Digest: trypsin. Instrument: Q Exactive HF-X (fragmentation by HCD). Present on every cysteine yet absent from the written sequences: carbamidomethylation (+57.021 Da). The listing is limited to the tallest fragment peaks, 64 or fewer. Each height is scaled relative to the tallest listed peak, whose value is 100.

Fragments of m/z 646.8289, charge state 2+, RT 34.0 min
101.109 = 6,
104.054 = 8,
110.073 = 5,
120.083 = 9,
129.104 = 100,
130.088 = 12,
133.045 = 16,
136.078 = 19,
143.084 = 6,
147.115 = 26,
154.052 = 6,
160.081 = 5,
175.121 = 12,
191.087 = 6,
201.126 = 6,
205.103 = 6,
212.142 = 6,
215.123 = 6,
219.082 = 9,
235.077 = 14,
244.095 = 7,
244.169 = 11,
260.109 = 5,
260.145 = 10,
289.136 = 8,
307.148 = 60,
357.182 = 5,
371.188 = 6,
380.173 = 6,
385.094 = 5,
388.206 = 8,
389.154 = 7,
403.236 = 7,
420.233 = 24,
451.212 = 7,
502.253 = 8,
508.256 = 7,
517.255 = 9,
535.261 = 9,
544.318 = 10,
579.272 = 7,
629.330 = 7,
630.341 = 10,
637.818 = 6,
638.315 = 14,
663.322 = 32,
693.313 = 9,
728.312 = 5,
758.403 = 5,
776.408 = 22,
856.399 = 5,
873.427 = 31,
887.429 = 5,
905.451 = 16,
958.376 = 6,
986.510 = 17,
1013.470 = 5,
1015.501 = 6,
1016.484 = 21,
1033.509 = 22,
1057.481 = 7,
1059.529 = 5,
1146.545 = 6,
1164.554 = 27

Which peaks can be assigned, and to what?
101.109: a1
104.054: immonium M
129.104: y1-H2O
130.088: y1-NH3
133.045: immonium C(cam)
147.115: y1
244.095: internal GAD
260.109: internal MQ
260.145: b2
289.136: y2-H2O
307.148: y2
357.182: internal LGAD
371.188: b7-NH3 2+
388.206: b3
389.154: internal MQE
420.233: y3
508.256: y9-H2O 2+
517.255: y9 2+
535.261: y4
630.341: b5
637.818: prec-H2O 2+
638.315: prec-NH3 2+
663.322: y6
758.403: b7
776.408: y7
856.399: b8-NH3
873.427: b8
905.451: y8
986.510: b9
1015.501: y9-H2O
1016.484: y9-NH3
1033.509: y9
1146.545: b10
1164.554: y10

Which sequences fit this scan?
KMQELGADICK
Match probability: 99%
Alternative assignments: none

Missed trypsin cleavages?
Missed sites: 1, after K1.

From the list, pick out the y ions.
y1, y2, y3, y4, y6, y7, y8, y9 and y10.

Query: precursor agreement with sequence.
m/z (calc) = 646.8205; error = +13.0 ppm.

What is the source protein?
3-dehydroquinate dehydratase (aroD, A0AAW8RCQ5, Carnobacterium divergens), residues 160 to 170.